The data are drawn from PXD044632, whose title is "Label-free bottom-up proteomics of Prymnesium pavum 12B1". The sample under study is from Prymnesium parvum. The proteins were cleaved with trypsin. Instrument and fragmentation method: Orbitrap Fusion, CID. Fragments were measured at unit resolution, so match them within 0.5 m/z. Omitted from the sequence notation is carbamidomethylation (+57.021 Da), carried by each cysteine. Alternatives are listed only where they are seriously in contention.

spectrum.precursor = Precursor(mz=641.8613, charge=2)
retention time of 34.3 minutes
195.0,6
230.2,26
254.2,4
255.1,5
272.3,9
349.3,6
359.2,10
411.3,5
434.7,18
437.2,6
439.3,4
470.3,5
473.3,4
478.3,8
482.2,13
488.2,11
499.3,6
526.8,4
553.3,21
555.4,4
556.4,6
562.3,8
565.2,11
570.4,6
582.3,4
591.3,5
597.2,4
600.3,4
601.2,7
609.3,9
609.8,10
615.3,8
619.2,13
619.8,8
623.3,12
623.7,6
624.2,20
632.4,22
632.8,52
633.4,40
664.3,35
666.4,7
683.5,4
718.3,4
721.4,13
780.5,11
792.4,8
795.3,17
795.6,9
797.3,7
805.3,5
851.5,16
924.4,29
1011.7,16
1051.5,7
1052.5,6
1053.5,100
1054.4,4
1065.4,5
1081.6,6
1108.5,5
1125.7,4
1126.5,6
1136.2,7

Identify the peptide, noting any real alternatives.
LATEANLAARPR (99%)

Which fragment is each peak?
  254.2 y2-H2O+
  255.1 y2-NH3+
  272.3 y2+
  411.3 y3-NH3+
  434.7 y8++
  482.2 y4-NH3+
  499.3 y4+
  553.3 y5-NH3+
  570.4 y5+
  582.3 b6-H2O+
  600.3 b6+
  632.8 parent-H2O++
  666.4 y6-NH3+
  683.5 y6+
  780.5 y7-NH3+
  851.5 y8-NH3+
  1011.7 b10+
  1081.6 y10-NH3+
  1108.5 b11+

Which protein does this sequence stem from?
Uncharacterized protein (AB1Y20_021786, A0AB34JL80), residues 92 to 103.

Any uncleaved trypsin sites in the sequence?
No.

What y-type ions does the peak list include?
y2, y4, y5, y6 and y8.